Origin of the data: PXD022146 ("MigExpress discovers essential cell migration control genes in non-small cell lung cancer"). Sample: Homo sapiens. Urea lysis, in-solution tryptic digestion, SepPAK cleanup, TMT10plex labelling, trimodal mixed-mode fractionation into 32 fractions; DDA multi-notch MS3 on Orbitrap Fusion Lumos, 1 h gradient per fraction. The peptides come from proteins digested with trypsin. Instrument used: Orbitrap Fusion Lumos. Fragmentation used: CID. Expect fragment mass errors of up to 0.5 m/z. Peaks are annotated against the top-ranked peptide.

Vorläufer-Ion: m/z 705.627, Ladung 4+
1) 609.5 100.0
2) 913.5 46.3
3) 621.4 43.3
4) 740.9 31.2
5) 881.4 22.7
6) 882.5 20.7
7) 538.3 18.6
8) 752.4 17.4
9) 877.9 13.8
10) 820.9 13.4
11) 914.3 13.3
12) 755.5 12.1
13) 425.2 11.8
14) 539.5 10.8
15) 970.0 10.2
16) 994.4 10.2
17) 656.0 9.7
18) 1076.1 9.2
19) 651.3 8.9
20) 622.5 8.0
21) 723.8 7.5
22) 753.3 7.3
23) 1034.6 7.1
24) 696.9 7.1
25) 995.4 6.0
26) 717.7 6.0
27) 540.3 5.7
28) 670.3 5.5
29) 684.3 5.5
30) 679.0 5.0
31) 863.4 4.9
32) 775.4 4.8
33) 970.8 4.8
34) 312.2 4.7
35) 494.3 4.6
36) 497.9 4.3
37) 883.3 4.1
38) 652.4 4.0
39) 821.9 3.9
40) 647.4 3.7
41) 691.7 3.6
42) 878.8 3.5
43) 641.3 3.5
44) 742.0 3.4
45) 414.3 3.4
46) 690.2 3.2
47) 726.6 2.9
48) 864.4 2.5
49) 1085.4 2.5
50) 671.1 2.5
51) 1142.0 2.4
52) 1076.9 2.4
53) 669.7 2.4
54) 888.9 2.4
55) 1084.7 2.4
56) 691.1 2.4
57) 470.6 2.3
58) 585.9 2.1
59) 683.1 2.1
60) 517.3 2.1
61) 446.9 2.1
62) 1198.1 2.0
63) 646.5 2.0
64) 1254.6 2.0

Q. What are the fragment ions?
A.
y2 +HR	312.2
y3 +I	425.2
y4 +L	538.3
y5 +L	651.3
y6 +T	752.4
y7 +E	881.4
y8 +L	994.4
b6^2	621.4
b9^2 +PAA	740.9
b10^2 +C(cam)	820.9
b11^2 +N	877.9
b12^2 +A	913.5
b13^2 +L	970.0
b14^2 +E	1034.6
b17^2 +TLL	1198.1
y7-H2O	863.4
b15-H2O^2	1076.1
y5+i	652.4
y6+i	753.3
y8+i	995.4

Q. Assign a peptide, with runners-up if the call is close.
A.
1. (tmt)-DSK(tmt)C(cam)EYPAAC(cam)NALETLLIHR: 90%